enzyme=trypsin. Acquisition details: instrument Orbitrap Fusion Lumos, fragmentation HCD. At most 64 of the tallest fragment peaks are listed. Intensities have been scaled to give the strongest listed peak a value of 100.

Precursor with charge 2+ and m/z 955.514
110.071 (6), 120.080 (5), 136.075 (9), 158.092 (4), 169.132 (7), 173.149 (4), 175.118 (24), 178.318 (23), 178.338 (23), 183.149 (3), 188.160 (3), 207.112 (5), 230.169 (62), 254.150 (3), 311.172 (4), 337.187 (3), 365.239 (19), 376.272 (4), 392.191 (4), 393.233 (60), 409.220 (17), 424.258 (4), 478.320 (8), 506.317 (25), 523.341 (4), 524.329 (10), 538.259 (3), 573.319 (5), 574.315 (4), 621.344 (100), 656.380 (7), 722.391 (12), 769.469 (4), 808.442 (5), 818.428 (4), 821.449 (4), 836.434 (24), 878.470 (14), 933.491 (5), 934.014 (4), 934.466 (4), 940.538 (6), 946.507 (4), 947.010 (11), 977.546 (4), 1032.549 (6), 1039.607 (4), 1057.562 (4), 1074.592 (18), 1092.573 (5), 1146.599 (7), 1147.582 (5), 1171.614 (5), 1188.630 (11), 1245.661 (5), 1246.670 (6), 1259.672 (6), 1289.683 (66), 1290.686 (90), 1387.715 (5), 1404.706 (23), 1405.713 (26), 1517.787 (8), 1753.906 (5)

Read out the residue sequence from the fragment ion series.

Precursor record: m/z 955.514 | charge 2+ | neutral mass 1909.013 Da.

From the C-terminus, the y series, with water plus one proton (19.018) as its origin:
y1 175.118: +156.100 = R
y3 409.220: +234.102 = a gap that fits A + Y, or F + S, or H + P (order open)
y4 538.259: +129.039 = E
y ion 821.449: +283.190 = an unread stretch
y ion 878.470: +57.021 = G
y ion 977.546: +99.076 = V
y ion 1074.592: +97.046 = P
y ion 1188.630: +114.038 = N
y ion 1289.683: +101.053 = T
y ion 1404.706: +115.023 = possibly D
y ion 1517.787: +113.081 = L/I
Mass difference, last y ion to MH+: 392.23 = Y with the terminal +229.16

Take a proton (1.007) as the start and read the b series from the N-terminus:
b1 393.233: +392.226 = Y with the terminal +229.16
b2 506.317: +113.084 = L/I
b3 621.344: +115.027 = possibly D
b4 722.391: +101.047 = T
b5 836.434: +114.043 = N
b6 933.491: +97.057 = P
b7 1032.549: +99.058 = V
b ion 1146.599: +114.050 = possibly N, or G + G
b ion 1259.672: +113.073 = L/I

Given the precursor mass, the b ion at 1146.599 and the y ion at 821.449 break bonds that are 57.02 apart: G
Given the precursor mass, the b ion at 1259.672 and the y ion at 538.259 break bonds that are 113.10 apart: L/I

From these steps alone: (tmt)-YL<115.027>TNPVGGLLE<234.102>R. L = Leu or Ile.

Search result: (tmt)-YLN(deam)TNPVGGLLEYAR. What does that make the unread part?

Gap 115.027 -> N(deam) (115.027)
Gap 234.102 -> YA (234.100)
Total: 1909.015 Da calculated, 1909.013 Da from the precursor.

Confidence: 0.99
Peak identities: 136.075 imm Y, 158.092 y1-NH3, 175.118 y1, 230.169 cleaved tag, 254.150 internal-PVG, 311.172 internal-NPV, 365.239 a1, 392.191 y3-NH3, 393.233 b1, 409.220 y3, 424.258 internal-PVGGL, 478.320 a2, 506.317 b2, 538.259 y4, 621.344 b3, 722.391 b4, 808.442 a5, 818.428 b5-H2O, 821.449 y7, 836.434 b5, 878.470 y8, 933.491 b6, 946.507 p-H2O^2, 947.010 p-NH3^2, 977.546 y9, 1032.549 b7, 1057.562 y10-NH3, 1074.592 y10, 1146.599 b9, 1171.614 y11-NH3, 1188.630 y11, 1259.672 b10, 1289.683 y12, 1290.686 y12 iso1, 1404.706 y13, 1405.713 y13 iso1, 1517.787 y14